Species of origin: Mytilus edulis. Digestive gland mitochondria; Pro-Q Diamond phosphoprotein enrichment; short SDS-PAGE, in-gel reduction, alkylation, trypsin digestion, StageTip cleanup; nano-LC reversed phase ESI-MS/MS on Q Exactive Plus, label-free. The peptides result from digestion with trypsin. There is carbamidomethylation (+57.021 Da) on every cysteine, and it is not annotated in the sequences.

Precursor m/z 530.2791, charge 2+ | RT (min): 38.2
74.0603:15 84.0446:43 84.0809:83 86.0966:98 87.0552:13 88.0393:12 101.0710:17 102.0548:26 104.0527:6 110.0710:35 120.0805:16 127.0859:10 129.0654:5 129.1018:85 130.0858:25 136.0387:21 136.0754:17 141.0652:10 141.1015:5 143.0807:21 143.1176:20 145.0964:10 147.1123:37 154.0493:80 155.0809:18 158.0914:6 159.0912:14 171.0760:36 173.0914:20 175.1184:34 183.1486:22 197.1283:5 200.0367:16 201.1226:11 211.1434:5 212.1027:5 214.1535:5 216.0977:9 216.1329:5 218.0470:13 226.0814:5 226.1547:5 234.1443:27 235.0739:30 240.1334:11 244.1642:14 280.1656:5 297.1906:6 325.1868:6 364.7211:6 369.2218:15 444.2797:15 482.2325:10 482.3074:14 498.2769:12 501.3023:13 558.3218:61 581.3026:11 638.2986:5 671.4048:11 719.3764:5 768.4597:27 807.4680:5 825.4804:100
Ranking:
1. SM(ox)GPIGGPISK | secure
Formula: C45H78N12O15S
Matched intensity: 51%
Bonds covered: 8 of 10
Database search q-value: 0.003
Protein: phosphoenolpyruvate carboxykinase (GTP) (MEDL_62354, A0A8S3UX75)
Location: 210-220
Residues whose order the peaks leave open: S1-M2, P8-I9
Fragment annotation:
m/z 147.1123: y1
m/z 234.1443: y2
m/z 444.2797: y4
m/z 501.3023: y5
m/z 558.3218: y6
m/z 671.4048: y7
m/z 768.4597: y8
m/z 825.4804: y9
m/z 235.0739: b2
m/z 129.1018: y1-H2O
m/z 130.0858: y1-NH3
m/z 216.1329: y2-H2O
m/z 807.4680: y9-H2O
m/z 171.0760: b2-CH4SO
m/z 498.2769: parent-CH4SO²⁺
m/z 212.1027: internal GGP
m/z 325.1868: internal GPIG
m/z 84.0809: imm. K-NH3
m/z 86.0966: imm. L/I
m/z 104.0527: imm. M